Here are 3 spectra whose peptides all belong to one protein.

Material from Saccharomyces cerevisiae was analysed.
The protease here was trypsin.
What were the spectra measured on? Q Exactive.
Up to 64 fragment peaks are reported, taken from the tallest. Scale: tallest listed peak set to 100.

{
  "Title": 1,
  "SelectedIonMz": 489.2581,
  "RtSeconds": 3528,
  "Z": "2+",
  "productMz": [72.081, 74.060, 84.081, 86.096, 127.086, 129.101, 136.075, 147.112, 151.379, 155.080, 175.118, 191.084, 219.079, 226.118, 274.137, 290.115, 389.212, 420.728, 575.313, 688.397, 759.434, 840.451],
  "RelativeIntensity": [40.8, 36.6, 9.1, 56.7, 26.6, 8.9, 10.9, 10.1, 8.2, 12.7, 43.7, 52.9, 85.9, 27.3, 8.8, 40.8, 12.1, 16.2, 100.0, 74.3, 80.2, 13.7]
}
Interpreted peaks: 72.081 = imm(V) | 86.096 = imm(L/I) | 155.080 = b2-CH4SO+ | 175.118 = y1+ | 191.084 = a2+ | 219.079 = b2+ | 226.118 = b3-CH4SO+ | 290.115 = b3+ | 389.212 = y3+ | 575.313 = y5+ | 688.397 = y6+ | 759.434 = y7+
Peptide call: M[+15.9949]AALSVVDR
Confidence: secure, 99%

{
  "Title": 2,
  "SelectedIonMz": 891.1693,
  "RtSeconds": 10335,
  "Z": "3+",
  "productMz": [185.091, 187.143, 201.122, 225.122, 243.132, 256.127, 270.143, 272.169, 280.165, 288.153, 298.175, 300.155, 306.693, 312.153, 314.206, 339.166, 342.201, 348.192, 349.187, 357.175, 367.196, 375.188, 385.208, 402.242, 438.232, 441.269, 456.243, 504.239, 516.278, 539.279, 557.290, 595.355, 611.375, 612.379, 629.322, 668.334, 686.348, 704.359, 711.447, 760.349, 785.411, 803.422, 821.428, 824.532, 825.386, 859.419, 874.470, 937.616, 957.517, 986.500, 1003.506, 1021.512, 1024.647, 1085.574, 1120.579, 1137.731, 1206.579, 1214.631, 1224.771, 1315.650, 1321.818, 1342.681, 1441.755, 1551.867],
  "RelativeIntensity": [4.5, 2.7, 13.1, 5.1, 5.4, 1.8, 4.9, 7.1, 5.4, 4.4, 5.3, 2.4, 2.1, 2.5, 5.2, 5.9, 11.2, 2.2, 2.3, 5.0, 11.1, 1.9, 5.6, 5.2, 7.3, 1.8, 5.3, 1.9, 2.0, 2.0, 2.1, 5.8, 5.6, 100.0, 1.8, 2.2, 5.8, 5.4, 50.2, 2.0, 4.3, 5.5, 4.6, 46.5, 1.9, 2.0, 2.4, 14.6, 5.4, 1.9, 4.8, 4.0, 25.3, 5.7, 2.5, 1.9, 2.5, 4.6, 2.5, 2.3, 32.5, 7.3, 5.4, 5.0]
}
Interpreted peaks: 185.091 = PS internal | 201.122 = b2+ | 270.143 = b3-H2O+ | 280.165 = PSL-H2O internal | 288.153 = b3+ | 298.175 = PSL internal | 300.155 = VAE internal | 306.693 = y5++ | 314.206 = LSL internal | 348.192 = VTF internal | 357.175 = b4-H2O+ | 375.188 = b4+ | 385.208 = PSLS internal | 402.242 = y3+ | 456.243 = b5-H2O+ | 557.290 = b6-H2O+ | 595.355 = y5-NH3+ | 611.375 = PSLSLL internal | 612.379 = y5+ | 704.359 = b7-H2O+ | 711.447 = y6+ | 803.422 = b8-H2O+ | 821.428 = b8+ | 824.532 = y7+ | 874.470 = b9-H2O+ | 937.616 = y8+ | 1003.506 = b10-H2O+ | 1021.512 = b10+ | 1024.647 = y9+ | 1120.579 = b11+ | 1137.731 = y10+ | 1224.771 = y11+ | 1321.818 = y12+
Peptide call: SLSSVTFVAEVTEPSLSLLVPILNR
Confidence: secure, 99%

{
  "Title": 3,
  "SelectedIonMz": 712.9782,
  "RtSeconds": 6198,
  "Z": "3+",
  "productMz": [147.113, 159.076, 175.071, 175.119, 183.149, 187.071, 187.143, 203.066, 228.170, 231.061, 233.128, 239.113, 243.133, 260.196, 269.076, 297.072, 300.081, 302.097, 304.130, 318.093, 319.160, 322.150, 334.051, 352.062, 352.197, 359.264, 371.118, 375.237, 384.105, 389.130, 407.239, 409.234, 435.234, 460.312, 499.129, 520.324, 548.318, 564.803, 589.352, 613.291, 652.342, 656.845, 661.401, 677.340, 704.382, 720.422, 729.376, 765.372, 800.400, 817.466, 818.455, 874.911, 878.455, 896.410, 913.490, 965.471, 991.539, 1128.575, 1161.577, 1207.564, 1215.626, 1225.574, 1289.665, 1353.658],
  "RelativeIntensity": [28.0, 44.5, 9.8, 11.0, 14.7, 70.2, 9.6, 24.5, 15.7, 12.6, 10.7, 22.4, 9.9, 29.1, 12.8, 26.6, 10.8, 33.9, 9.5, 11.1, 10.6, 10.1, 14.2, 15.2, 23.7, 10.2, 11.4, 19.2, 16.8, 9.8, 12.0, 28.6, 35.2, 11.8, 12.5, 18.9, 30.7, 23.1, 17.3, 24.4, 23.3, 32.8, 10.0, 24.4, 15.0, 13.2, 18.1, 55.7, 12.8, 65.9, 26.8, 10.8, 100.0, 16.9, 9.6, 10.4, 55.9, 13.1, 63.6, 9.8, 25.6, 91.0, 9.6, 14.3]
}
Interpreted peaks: 147.113 = y1+ | 159.076 = a2+ | 187.071 = b2+ | 260.196 = y2+ | 300.081 = DDS-H2O internal | 302.097 = b3+ | 318.093 = DDS internal | 334.051 = DSC[+45.9877]-H2O internal | 352.062 = DSC[+45.9877] internal | 359.264 = y3+ | 371.118 = b4-H2O+ | 375.237 = FVK internal | 384.105 = SC[+45.9877]F internal | 389.130 = b4+ | 460.312 = y4+ | 499.129 = DSC[+45.9877]F internal | 589.352 = y5+ | 613.291 = y10++ | 677.340 = y11++ | 704.382 = y6+ | 800.400 = y13++ | 874.911 = y14++ | 965.471 = y8+ | 1161.577 = y10-CH4SO+ | 1207.564 = y10-H2O+ | 1225.574 = y10+ | 1289.665 = y11-CH4SO+ | 1353.658 = y11+
Peptide call: ADDSC[+45.9877]FVKPYM[+15.9949]NDETVIK
Confidence: secure, 99%

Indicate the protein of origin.
[NU+] prion formation protein 1 (NEW1, Q08972).

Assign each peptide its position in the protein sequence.
MAALSVVDR (285-293), SLSSVTFVAEVTEPSLSLLVPILNR (368-392), ADDSCFVKPYMNDETVIK (492-509).

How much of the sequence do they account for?
52 out of 1196 residues (4%).